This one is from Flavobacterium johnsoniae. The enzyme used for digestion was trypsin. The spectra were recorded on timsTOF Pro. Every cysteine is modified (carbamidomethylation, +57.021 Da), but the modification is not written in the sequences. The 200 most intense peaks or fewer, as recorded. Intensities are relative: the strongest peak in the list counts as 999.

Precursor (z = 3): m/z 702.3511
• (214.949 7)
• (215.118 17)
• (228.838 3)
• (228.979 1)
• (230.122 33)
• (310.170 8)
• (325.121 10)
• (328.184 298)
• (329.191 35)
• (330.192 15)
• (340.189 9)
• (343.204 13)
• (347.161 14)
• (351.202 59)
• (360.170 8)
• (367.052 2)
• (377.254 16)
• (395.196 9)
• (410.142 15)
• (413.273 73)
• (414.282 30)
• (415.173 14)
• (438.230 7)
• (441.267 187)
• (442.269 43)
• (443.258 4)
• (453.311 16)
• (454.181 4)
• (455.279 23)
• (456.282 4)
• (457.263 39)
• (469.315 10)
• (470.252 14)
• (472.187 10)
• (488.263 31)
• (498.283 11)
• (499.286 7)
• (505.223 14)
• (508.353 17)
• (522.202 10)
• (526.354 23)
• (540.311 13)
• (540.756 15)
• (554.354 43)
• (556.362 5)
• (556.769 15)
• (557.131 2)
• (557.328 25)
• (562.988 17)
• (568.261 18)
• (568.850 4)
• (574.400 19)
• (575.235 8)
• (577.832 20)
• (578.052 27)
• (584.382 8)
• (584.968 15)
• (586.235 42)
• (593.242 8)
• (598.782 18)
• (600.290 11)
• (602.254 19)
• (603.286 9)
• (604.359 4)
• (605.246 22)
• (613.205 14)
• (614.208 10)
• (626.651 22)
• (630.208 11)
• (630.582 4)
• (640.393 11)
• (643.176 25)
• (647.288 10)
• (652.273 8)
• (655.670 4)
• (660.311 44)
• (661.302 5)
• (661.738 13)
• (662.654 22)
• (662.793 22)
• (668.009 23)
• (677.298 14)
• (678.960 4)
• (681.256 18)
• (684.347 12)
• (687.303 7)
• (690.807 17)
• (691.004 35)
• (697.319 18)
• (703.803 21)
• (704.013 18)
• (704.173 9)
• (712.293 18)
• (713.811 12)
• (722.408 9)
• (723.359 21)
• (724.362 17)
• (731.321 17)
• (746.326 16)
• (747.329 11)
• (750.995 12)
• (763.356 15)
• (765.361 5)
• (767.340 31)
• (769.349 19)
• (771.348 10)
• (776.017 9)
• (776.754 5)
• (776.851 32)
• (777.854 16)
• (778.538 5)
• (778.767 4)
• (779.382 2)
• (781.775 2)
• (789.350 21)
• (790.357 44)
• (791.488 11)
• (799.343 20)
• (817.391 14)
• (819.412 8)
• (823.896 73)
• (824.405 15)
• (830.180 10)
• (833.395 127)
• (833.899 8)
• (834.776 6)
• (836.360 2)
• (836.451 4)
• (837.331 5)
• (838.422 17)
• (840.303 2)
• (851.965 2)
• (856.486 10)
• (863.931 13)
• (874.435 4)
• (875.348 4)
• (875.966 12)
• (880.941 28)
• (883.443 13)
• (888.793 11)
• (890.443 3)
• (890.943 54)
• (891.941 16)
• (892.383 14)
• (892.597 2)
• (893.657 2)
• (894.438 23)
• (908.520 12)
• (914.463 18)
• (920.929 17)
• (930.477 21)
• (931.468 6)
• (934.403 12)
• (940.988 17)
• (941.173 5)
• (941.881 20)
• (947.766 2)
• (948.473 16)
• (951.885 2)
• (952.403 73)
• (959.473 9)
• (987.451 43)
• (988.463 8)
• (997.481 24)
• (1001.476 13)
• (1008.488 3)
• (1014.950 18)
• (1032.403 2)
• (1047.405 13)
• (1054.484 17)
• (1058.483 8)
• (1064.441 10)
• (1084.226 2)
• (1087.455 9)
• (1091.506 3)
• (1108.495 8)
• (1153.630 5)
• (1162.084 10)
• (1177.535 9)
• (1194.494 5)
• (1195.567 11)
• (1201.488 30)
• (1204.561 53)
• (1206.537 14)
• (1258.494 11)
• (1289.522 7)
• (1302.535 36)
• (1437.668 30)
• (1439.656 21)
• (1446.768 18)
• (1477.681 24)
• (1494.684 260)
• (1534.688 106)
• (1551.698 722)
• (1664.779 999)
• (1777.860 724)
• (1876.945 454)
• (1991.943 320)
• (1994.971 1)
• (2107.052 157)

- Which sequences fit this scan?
  LDVILGGGWNKYEGDHFGK
P(correct): 99%

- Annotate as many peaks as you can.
  351.202 -> y3 | 488.263 -> y4 | 603.286 -> y5 | 660.311 -> y6 | 789.350 -> y7 | 952.403 -> y8 | 540.756 -> y9(2+) | 690.807 -> y11(2+) | 1437.668 -> y12 | 1494.684 -> y13 | 1551.698 -> y14 | 1664.779 -> y15 | 1777.860 -> y16 | 1876.945 -> y17 | 1991.943 -> y18 | 328.184 -> b3 | 441.267 -> b4 | 554.354 -> b5 | 1153.630 -> b11 | 723.359 -> b13(2+) | 470.252 -> y4-H2O | 771.348 -> y7-H2O | 934.403 -> y8-H2O | 1177.535 -> y10-NH3 | 1534.688 -> y14-NH3 | 767.340 -> y14-H2O(2+) | 823.896 -> y15-H2O(2+) | 310.170 -> b3-H2O | 413.273 -> a4 | 415.173 -> int(GGWN) | 442.269 -> b4+i | 824.405 -> y15-H2O(2+)+i

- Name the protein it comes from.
  Iron complex outermembrane recepter protein (SAMN05444388_101342, A0A1M5GBK5), residues 382 to 400.

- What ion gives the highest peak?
  It is y15 at m/z 1664.779: the last 15 residues (LGGGWNKYEGDHFGK), charge 1+.